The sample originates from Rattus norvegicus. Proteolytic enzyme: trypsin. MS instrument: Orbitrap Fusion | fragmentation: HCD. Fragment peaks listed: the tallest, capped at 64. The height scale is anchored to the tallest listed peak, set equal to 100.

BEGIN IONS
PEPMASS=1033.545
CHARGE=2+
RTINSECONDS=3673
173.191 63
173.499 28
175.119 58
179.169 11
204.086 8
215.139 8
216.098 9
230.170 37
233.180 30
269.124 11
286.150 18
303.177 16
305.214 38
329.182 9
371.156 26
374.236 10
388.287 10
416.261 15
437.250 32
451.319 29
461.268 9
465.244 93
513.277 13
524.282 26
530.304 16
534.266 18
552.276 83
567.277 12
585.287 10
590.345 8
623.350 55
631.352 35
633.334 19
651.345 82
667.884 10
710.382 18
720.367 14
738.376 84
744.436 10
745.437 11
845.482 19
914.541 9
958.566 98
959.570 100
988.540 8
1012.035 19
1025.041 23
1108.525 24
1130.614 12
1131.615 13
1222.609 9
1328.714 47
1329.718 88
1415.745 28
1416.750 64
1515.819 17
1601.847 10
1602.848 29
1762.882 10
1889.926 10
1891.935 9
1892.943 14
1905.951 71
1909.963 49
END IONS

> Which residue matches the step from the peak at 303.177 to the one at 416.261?
Difference 113.084, in line with leucine or isoleucine (L/I) (residue mass 113.084).

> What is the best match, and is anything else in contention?
(tmtpro)-C(cam)SVSPTGDLTITNIQR [secure, 99%]

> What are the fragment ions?
ion	m/z
y1	175.119
y2	303.177
y3	416.261
y4	530.304
y5	631.352
y6	744.436
y7	845.482
y8	958.566
y10	1130.614
y12	1328.714
y13	1415.745
y15	1601.847
b1	465.244
b2	552.276
b3	651.345
b4	738.376
b8	1108.525
y2-NH3	286.150
y4-NH3	513.277
b2-H2O	534.266
b3-H2O	633.334
b4-H2O	720.367
a1	437.250
a2	524.282
a3	623.350
a4	710.382
parent-NH3++	1025.041
internal LT	215.139
internal TN	216.098
internal ITN	329.182
internal PTGD	371.156
internal PTGDLT	585.287
whole tag	305.214
y8 13C	959.570
y10 13C	1131.615

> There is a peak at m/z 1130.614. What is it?
m/z 1130.614 is y10: the last 10 residues (GDLTITNIQR), charge 1+.

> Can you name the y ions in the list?
y1, y2, y3, y4, y5, y6, y7, y8, y10, y12, y13 and y15.

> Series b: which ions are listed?
b1, b2, b3, b4 and b8.